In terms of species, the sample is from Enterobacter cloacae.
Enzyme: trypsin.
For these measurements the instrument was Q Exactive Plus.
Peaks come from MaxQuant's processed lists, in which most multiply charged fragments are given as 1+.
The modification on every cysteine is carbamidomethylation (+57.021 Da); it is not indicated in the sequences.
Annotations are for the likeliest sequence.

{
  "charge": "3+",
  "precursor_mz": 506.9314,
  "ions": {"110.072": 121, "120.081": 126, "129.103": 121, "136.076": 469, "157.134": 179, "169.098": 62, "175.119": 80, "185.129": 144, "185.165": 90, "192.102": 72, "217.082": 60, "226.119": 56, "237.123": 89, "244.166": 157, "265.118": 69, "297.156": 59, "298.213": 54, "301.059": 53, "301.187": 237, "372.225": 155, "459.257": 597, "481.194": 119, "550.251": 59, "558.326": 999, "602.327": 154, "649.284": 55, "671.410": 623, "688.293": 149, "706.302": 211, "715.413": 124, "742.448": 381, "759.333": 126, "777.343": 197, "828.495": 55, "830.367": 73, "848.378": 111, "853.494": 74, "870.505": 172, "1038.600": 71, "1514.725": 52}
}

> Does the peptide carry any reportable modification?
The answer is no.

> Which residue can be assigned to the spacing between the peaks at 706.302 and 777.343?
With a residue mass of 71.037, alanine (A) matches the gap of 71.041.

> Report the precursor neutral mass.
The m/z less the proton mass (1.00728), all multiplied by 3, is 1517.772 Da.

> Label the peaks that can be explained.
244.166 → y2
301.187 → y3
372.225 → y4
459.257 → y5
558.326 → y6
671.410 → y7
742.448 → y8
870.505 → y10
1038.600 → y12
265.118 → b2
481.194 → b4
649.284 → b6
706.302 → b7
777.343 → b8
848.378 → b9
129.103 → y1-H2O
688.293 → b7-H2O
759.333 → b8-H2O
830.367 → b9-H2O
237.123 → a2
157.134 → int. AL-CO
169.098 → int. PA
185.129 → int. AL
217.082 → int. TD
226.119 → int. PAG
297.156 → int. PAGA
136.076 → imm Y

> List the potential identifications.
1. YTDTPAGAALVSAGPK, probability 99%